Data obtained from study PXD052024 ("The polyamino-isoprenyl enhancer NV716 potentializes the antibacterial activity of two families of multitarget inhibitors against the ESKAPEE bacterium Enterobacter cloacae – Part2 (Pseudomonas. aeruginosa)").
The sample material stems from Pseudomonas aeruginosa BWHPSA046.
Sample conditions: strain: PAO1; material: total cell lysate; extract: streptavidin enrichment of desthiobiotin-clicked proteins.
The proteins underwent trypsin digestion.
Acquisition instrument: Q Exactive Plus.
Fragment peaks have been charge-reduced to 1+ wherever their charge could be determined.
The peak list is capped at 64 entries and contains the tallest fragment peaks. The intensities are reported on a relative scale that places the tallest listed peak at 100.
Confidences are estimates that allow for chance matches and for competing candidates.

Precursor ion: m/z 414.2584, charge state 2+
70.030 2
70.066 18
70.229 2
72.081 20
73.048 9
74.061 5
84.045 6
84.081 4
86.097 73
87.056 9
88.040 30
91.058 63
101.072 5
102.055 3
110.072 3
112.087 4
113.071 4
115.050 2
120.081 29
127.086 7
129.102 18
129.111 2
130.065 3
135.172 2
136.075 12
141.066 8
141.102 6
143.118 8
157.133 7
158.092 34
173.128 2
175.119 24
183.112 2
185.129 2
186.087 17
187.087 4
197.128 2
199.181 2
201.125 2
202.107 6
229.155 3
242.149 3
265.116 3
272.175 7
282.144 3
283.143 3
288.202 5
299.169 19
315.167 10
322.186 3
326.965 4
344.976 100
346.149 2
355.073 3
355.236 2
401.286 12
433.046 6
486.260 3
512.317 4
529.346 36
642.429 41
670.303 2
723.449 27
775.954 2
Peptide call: NAIQILR 0.50; alternatively NALQLLR 0.50
These differ only by I and L, which have the same mass.
Fragment matches under the best match:
ion	m/z
imm(Q-17)	84.05
imm(L/I)	86.10
a1	87.06
imm(Q)	101.07
imm(R-17)	112.09
a2	158.09
y1	175.12
b2	186.09
b3-17	282.14
y2	288.20
b3	299.17
IQI internal	355.24
y3	401.29
y4-17	512.32
y4	529.35
y5	642.43